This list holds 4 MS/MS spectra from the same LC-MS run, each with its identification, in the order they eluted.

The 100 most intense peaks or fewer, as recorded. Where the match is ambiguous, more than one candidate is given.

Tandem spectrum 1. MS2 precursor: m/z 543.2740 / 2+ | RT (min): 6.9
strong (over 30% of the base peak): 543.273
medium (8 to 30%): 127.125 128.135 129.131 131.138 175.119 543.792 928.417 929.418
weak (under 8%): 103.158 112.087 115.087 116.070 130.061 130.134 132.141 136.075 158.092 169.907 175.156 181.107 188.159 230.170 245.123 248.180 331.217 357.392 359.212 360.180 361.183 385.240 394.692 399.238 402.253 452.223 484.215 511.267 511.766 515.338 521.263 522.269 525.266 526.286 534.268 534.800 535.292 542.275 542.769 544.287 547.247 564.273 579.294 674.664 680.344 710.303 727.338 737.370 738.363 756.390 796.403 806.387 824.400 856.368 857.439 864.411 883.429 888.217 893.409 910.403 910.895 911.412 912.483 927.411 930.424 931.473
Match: (+229.16)-EYGTGSSR (prob. 99%)
Modifications: a TMT 6/10/11-plex tag on the N-terminus
Chemical formula: C42[13C]4H73N12[15N]O17
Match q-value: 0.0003
Identified fragments: 112.087 (R-NH3 immonium); 127.125 (reporter ion); 128.135 (reporter ion); 129.131 (reporter ion); 130.134 (reporter ion); 131.138 (reporter ion); 132.141 (reporter ion M+1); 136.075 (Y immonium); 158.092 (y1-NH3); 175.119 (y1); 230.170 (whole tag); 245.123 (y2-NH3); 331.217 (a1); 359.212 (b1); 522.269 (b2); 534.268 (parent-H2O^2+); 543.273 (parent^2+); 547.247 (y6-NH3); 564.273 (y6); 579.294 (b3); 680.344 (b4); 710.303 (y7-NH3); 727.338 (y7); 737.370 (b5); 796.403 (a6); 806.387 (b6-H2O); 824.400 (b6); 893.409 (b7-H2O)

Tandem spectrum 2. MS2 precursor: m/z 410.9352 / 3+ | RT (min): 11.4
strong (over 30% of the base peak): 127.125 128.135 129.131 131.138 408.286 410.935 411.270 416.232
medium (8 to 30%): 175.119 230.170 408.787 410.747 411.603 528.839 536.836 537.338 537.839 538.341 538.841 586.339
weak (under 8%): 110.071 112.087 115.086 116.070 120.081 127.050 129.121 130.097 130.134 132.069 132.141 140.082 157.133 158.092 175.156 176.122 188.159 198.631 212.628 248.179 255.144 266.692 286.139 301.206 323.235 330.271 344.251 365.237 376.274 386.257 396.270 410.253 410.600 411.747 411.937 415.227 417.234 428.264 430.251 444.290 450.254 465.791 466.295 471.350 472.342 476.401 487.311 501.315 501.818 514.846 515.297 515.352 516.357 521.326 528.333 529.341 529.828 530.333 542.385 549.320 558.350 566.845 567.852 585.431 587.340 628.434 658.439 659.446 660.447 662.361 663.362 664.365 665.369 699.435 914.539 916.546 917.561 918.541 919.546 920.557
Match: (+229.16)-ADVAIK(+229.16)R (prob. 99%)
Modifications: a TMT 6/10/11-plex tag on the N-terminus and a TMT 6/10/11-plex tag on K6
Chemical formula: C49[13C]8H101N13[15N]2O14
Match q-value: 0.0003
Identified fragments: 112.087 (R-NH3 immonium); 127.125 (reporter ion); 128.135 (reporter ion); 129.131 (reporter ion); 130.134 (reporter ion); 131.138 (reporter ion); 132.141 (reporter ion M+1); 158.092 (y1-NH3); 175.119 (y1); 176.122 (y1 M+1); 230.170 (whole tag); 266.692 (y2^2+); 286.139 (internal-DVA); 301.206 (b1); 323.235 (y3^2+); 408.286 (y5^2+); 408.787 (y5^2+ M+1); 410.935 (parent^3+); 411.270 (parent^3+ M+1); 411.603 (parent^3+ M+2); 411.937 (parent^3+ M+3); 416.232 (b2); 417.234 (b2 M+1); 465.791 (y6^2+); 466.295 (y6^2+ M+1); 471.350 (internal-IK(+229.16)); 487.311 (a3); 515.297 (b3); 515.352 (y2-NH3); 516.357 (y2-NH3 M+1); 528.839 (b6^2+); 529.341 (b6^2+ M+1); 542.385 (internal-AIK(+229.16)); 586.339 (b4); 587.340 (b4 M+1); 628.434 (y3-NH3)

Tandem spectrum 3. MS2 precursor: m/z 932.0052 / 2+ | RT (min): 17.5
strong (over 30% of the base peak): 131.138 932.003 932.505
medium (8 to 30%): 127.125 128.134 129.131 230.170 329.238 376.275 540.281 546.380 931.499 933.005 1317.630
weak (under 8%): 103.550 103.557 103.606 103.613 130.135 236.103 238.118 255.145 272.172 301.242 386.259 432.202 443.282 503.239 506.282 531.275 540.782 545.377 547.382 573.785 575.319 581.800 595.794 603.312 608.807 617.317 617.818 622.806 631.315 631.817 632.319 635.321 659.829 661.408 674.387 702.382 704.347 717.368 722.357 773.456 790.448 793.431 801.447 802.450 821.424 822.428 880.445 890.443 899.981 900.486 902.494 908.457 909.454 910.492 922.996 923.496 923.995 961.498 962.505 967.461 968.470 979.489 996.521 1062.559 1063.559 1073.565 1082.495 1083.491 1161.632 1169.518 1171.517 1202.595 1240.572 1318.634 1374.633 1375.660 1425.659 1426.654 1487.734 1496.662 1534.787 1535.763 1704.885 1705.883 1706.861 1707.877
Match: (+229.16)-VGGC(+57.02)VVTGNEDGIK(+229.16) (prob. 99%)
Modifications: a TMT 6/10/11-plex tag on the N-terminus, carbamidomethylation on C4 and a TMT 6/10/11-plex tag on K14
Chemical formula: C73[13C]8H137N19[15N]2O26S
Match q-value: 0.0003
Identified fragments: 127.125 (reporter ion); 128.134 (reporter ion); 129.131 (reporter ion); 130.135 (reporter ion); 131.138 (reporter ion); 230.170 (whole tag); 301.242 (a1); 329.238 (b1); 376.275 (y1); 386.259 (b2); 443.282 (b3); 546.380 (y3); 547.382 (y3 M+1); 575.319 (a4); 603.312 (b4); 661.408 (y4); 674.387 (a5); 702.382 (b5); 773.456 (a6); 790.448 (y5); 801.447 (b6); 802.450 (b6 M+1); 902.494 (b7); 922.996 (parent-H2O^2+); 923.496 (parent-NH3^2+); 923.995 (parent-NH3^2+ M+1); 932.003 (parent^2+); 932.505 (parent^2+ M+1); 933.005 (parent^2+ M+2); 1062.559 (y8); 1063.559 (y8 M+1); 1073.565 (b9); 1161.632 (y9); 1202.595 (b10); 1317.630 (b11); 1318.634 (b11 M+1); 1487.734 (b13); 1534.787 (y13)

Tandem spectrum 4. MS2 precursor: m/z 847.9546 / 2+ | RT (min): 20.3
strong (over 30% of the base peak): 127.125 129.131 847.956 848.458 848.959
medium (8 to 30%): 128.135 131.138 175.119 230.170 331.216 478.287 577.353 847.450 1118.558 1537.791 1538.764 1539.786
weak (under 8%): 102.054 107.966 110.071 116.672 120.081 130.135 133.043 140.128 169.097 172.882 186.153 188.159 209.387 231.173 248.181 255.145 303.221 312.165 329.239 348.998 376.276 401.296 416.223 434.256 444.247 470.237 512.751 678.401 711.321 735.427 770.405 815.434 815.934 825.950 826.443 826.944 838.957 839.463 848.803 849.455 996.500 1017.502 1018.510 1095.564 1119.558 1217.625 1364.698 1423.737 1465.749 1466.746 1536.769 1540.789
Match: (+229.16)-TFVTGTC(+57.02)VIASGPR (prob. 99%)
Modifications: a TMT 6/10/11-plex tag on the N-terminus and carbamidomethylation on C7
Chemical formula: C71[13C]4H124N19[15N]O22S
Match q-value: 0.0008
Identified fragments: 120.081 (F immonium); 127.125 (reporter ion); 128.135 (reporter ion); 129.131 (reporter ion); 130.135 (reporter ion); 131.138 (reporter ion); 133.043 (C(cam) immonium); 175.119 (y1); 230.170 (whole tag); 231.173 (whole tag M+1); 255.145 (y2-NH3); 303.221 (a1); 312.165 (y3-NH3); 331.216 (b1); 416.223 (y4); 470.237 (y5-NH3); 478.287 (b2); 577.353 (b3); 678.401 (b4); 735.427 (b5); 838.957 (parent-H2O^2+); 839.463 (parent-H2O^2+ M+1); 847.956 (parent^2+); 848.458 (parent^2+ M+1); 848.959 (parent^2+ M+2); 849.455 (parent^2+ M+3); 996.500 (b7); 1017.502 (y10); 1095.564 (b8); 1118.558 (y11); 1119.558 (y11 M+1); 1217.625 (y12); 1364.698 (y13); 1423.737 (b12)

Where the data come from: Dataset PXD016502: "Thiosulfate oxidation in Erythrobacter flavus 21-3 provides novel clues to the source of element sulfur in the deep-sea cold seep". Species of origin: Qipengyuania flava. The study asks how the cold-seep bacterium Erythrobacter flavus 21-3, which lacks the Sox complex, oxidises thiosulfate and makes zero-valent sulfur. TMT proteomics compared cells grown in 2216E medium with or without 40 mM thiosulfate, harvested at 18 h and 36 h, in three biological replicates. Candidate genes were then tested with knockout mutants. Experimental condition: strain: 21-3; genome: CP032228; material: cells; genotype: wild type; medium: 2216E marine broth in artificial seawater. The proteins had been digested by trypsin. The measurements used Q Exactive Plus as the mass spectrometer and HCD for fragmentation.